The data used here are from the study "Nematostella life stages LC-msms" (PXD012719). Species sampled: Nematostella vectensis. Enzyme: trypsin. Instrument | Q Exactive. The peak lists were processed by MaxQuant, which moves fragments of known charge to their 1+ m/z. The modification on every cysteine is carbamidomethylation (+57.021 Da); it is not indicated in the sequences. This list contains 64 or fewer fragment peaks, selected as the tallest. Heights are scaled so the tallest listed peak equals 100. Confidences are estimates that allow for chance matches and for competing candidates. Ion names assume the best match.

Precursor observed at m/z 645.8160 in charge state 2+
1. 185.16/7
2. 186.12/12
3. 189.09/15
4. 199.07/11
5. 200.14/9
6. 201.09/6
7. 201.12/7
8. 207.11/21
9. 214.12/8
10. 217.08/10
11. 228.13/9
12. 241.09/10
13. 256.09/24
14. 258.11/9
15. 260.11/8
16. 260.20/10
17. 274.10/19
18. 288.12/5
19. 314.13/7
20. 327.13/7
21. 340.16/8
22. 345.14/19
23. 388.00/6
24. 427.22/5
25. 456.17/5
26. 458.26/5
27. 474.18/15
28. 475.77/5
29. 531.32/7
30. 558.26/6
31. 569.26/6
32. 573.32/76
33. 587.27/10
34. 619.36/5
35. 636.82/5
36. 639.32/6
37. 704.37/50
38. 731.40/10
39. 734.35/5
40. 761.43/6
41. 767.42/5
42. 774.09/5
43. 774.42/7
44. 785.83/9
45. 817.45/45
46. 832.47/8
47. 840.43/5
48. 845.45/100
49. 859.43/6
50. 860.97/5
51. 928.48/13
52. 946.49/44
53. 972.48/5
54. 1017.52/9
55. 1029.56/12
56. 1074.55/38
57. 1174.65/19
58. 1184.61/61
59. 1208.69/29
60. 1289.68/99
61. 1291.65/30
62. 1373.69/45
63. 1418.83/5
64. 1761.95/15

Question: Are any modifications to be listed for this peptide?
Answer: No.

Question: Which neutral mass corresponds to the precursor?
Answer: 1289.617 Da, from (m/z − 1.00728) × 2.

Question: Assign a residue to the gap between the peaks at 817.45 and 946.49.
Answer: Peak-to-peak difference 129.04; matches glutamate (E), residue mass 129.04.

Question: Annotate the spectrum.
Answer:
ion	m/z
y(2) +IK	260.20
y(5) +PTD	573.32
y(6) +M	704.37
y(7) +L	817.45
y(8) +E	946.49
y(9) +A	1017.52
y(10) +G	1074.55
b(2) +DT	217.08
b(3) +G	274.10
b(4) +A	345.14
b(5) +E	474.18
b(6) +L	587.27
y(4)-18	458.26
y(8)-18	928.48
b(2)-18	199.07
b(3)-18	256.09
b(4)-18	327.13
b(5)-18	456.17
b(6)-18	569.26
a(2)	189.09
parent-18^2	636.82
internal-GAE	258.11
internal-PTD	314.13
internal-PTDI	427.22

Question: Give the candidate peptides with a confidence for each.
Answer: {"DTGAELMPTDIK": 0.99}

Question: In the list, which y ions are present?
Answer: y2, y5, y6, y7, y8, y9 and y10.